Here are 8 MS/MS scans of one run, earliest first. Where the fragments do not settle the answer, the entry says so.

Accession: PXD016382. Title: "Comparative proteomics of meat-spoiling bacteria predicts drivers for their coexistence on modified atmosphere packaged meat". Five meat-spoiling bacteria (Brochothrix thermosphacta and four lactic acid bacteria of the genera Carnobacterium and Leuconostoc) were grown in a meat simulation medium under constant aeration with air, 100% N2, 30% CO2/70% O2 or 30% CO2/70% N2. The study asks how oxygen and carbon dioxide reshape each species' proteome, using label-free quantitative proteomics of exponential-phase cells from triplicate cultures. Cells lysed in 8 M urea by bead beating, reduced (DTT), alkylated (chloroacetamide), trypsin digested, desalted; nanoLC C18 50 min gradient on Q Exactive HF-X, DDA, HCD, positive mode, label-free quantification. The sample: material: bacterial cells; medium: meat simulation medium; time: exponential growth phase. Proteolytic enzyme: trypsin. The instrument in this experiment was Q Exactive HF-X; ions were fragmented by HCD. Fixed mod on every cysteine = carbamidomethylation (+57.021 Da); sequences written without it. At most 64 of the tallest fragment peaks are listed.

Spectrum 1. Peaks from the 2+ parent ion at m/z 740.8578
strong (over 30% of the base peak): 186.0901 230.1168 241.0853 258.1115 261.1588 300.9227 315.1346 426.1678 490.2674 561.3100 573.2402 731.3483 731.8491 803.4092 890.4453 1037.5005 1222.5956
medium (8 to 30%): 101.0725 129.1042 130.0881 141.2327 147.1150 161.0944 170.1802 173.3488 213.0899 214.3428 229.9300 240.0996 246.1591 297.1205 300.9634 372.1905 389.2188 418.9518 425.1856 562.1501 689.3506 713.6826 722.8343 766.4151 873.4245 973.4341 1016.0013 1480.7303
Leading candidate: QEGQFSNQATQNK at M+1
Confidence: 99%
Theoretical neutral mass: 1478.6750 Da
Share of listed intensity explained: 73%
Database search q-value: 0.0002
What each peak is: a1 101.07; y1-18 129.10; y1-17 130.09; y1 147.12; GQ internal 186.09; a2 230.12; b2-18 240.10; b2-17 241.09; b2 258.11; y2 261.16; b3-18 297.12; b3 315.13; y3-17 372.19; y3 389.22; b4-18 425.19; b4-17 426.17; y4 490.27; y5 561.31; b5-17 573.24; precursor-18^2 731.35; precursor-17^2 731.85; y7 803.41; y8-17 873.42; y8 890.45; y11 1222.60

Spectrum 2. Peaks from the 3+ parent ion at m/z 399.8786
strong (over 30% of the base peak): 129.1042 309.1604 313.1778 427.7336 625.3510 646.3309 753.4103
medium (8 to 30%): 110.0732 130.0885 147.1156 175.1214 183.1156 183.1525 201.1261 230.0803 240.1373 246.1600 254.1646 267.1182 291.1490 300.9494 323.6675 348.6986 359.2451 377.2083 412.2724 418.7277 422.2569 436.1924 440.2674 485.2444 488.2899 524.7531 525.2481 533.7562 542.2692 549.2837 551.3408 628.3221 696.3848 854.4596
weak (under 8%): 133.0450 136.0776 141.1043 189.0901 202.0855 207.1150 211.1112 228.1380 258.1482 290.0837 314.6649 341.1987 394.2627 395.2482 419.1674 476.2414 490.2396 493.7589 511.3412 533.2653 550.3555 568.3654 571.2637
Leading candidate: INDTGAHEIAR at M+1
Confidence: 99%
Theoretical neutral mass: 1195.5945 Da
Share of listed intensity explained: 45%
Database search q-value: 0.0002
What each peak is: imm(H) 110.07; y1 175.12; ND-28 internal 202.09; b2-17 211.11; b2 228.14; ND internal 230.08; y2 246.16; y5^2 313.18; y6^2 348.70; y3 359.25; y7^2 377.21; y8-18^2 418.73; y8^2 427.73; y9-18^2 476.24; y9^2 485.24; y4 488.29; y10-18^2 533.27; y10-17^2 533.76; y10^2 542.27; y5 625.35; y6 696.38; y7 753.41; y8 854.46

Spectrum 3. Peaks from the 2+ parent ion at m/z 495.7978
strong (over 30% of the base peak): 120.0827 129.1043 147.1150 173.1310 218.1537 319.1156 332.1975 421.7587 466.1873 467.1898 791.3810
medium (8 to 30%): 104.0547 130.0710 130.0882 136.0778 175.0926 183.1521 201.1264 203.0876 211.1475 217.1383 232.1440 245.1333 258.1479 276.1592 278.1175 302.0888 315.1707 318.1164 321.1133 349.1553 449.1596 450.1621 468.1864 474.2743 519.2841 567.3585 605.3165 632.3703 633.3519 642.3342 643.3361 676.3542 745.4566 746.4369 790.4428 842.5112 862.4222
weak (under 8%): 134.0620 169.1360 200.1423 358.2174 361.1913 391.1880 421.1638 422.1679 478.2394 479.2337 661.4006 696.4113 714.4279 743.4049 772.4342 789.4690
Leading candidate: FPIIKDEK at M+1
Confidence: 99%
Theoretical neutral mass: 988.5593 Da
Share of listed intensity explained: 31%
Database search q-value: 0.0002
What each peak is: imm(F) 120.08; y1-18 129.10; y1-17 130.09; y1 147.12; a2 217.14; b2 245.13; y2-18 258.15; y2 276.16; b3 358.22; y3 391.19; y7^2 421.76; y4 519.28; PIIKD internal 567.36; y5 632.37; b6-18 696.41; b6 714.43; y6 745.46; y7 842.51

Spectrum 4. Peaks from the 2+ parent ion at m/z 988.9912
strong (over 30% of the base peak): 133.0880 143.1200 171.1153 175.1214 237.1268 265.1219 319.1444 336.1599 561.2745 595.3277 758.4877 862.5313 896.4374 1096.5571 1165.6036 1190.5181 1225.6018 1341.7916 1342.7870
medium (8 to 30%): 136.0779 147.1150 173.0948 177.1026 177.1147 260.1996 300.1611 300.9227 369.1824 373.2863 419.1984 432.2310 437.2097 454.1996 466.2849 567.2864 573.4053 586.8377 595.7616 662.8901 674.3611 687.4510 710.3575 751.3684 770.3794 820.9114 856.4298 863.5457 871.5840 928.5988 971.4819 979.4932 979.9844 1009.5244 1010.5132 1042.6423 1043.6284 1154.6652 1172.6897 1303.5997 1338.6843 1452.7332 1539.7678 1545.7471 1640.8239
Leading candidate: TYATSNLESLWDEYKR at M+1
Confidence: 99%
Theoretical neutral mass: 1974.9323 Da
Share of listed intensity explained: 34%
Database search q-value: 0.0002
What each peak is: imm(Y) 136.08; y1 175.12; a2 237.13; b2 265.12; b3 336.16; b4-18 419.20; b4 437.21; y3 466.28; y4 595.33; y5 710.36; b7 751.37; y12^2 770.38; y13^2 820.91; y14^2 856.43; y6 896.44; y7 1009.52; y8 1096.56; y9 1225.60; y10 1338.68; y11 1452.73; y12 1539.77; y13 1640.82

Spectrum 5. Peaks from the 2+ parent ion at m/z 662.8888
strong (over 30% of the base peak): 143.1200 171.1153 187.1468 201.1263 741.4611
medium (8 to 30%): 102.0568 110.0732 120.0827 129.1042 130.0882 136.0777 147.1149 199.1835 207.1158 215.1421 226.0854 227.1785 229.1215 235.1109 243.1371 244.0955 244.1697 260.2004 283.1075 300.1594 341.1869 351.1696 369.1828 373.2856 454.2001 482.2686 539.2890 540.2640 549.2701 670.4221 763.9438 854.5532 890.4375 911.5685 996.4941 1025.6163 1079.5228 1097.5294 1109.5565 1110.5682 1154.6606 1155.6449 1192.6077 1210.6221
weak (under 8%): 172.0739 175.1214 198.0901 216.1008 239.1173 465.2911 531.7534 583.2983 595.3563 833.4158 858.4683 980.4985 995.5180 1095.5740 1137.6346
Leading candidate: GIENGIAN[-17.0265]SILIK
Confidence: 70%
What each peak is: imm(E) 102.06; y1-18 129.10; y1-17 130.09; a2 143.12; y1 147.11; b2 171.12; y2 260.20; b3 300.16; IAN[-17.0265]S internal 369.18; y3 373.29; b5-17 454.20; y6 670.42; y7 741.46; y8 854.55; y9 911.57; y10 1025.62; y11-17 1137.63; y11 1154.66

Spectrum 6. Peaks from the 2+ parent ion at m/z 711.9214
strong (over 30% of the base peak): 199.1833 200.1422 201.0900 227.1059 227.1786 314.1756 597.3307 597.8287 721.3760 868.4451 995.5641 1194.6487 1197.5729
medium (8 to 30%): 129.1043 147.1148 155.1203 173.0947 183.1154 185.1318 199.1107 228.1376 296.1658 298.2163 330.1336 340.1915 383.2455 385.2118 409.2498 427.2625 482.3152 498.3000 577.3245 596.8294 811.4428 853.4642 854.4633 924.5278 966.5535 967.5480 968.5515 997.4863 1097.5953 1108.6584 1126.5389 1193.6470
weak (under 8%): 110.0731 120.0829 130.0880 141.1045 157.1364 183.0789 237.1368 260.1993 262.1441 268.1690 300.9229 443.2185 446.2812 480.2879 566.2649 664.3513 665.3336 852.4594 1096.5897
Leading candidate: EAILALVDDVHVK at M+1
Confidence: 90%
Theoretical neutral mass: 1420.7926 Da
Share of listed intensity explained: 30%
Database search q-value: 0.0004
What each peak is: imm(H) 110.07; y1-18 129.10; y1-17 130.09; y1 147.11; a2 173.09; b2-18 183.08; b2 201.09; b3-18 296.17; AIL internal 298.22; b3 314.18; VDD internal 330.13; y3 383.25; b4-18 409.25; b4 427.26; LVDD internal 443.22; b5-18 480.29; y4 482.32; b5 498.30; y7 811.44; y8 924.53; y9 995.56; y10 1108.66

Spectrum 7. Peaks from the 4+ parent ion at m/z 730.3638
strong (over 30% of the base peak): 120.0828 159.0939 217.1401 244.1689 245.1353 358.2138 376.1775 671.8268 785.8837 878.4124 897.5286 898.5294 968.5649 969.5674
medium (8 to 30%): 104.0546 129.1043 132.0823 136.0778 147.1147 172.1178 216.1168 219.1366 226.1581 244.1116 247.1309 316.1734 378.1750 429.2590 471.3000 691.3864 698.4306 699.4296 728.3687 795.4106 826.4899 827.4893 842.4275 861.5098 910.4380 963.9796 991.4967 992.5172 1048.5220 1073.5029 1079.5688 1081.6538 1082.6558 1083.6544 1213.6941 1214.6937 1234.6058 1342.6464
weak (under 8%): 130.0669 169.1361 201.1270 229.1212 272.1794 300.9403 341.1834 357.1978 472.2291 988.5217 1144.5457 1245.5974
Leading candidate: KGTGQGSDFLGWIDLPTAYDKEEFSR at M+1
Confidence: 90%
Theoretical neutral mass: 2916.3930 Da
Share of listed intensity explained: 31%
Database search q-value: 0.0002
What each peak is: imm(F) 120.08; imm(Y) 136.08; imm(W) 159.09; LGW internal 357.20; GWID internal 472.23; y11^2 671.83; y12^2 728.37; y13^2 785.88; y6 795.41; y14^2 842.43; b9 878.41; y7 910.44; y16^2 963.98; b10 991.50; b11 1048.52; y8 1073.50; y9 1144.55; b12 1234.61; y10 1245.60; y11 1342.65

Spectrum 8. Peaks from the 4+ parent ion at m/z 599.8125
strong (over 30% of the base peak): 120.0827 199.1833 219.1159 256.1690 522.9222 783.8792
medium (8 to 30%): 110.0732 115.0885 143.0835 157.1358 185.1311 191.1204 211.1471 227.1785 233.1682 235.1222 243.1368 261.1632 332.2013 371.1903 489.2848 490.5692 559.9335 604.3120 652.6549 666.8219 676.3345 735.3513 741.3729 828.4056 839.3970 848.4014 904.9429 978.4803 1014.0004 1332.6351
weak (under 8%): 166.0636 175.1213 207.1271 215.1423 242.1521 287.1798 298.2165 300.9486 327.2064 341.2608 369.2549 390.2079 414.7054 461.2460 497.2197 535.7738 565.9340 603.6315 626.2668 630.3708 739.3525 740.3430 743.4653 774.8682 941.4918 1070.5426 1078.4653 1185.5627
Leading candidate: AALIAFLEPHFDELSHDSQVR at M+1
Confidence: 99%
Theoretical neutral mass: 2394.1968 Da
Share of listed intensity explained: 93%
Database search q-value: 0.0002
What each peak is: imm(H) 110.07; a2 115.09; imm(F) 120.08; b2 143.08; AL-28 internal 157.14; y1 175.12; AL internal 185.13; AF-28 internal 191.12; LI-28 internal 199.18; PH-28 internal 207.13; LE-28 internal 215.14; AF internal 219.12; LI internal 227.18; FL-28 internal 233.17; PH internal 235.12; LE internal 243.14; b3 256.17; FL internal 261.16; ALI internal 298.22; IAF internal 332.20; a4 341.26; b4 369.25; y6^2 371.19; FLE internal 390.21; y7^2 414.71; AFLE internal 461.25; y4 489.28; y12^3 490.57; PHFD internal 497.22; y13^3 522.92; y9^2 535.77; y14^3 565.93; y15^3 603.63; y5 604.31; PHFDE internal 626.27; y16^3 652.65; y11^2 666.82; y17^3 676.33; y12^2 735.35; PHFDEL internal 739.35; y6 741.37; y13-18^2 774.87; y13^2 783.88; y7 828.41; y14-18^2 839.40; y14^2 848.40; y15^2 904.94; y8 941.49; y16^2 978.48; y17^2 1014.00; y9 1070.54; y10 1185.56; y11 1332.64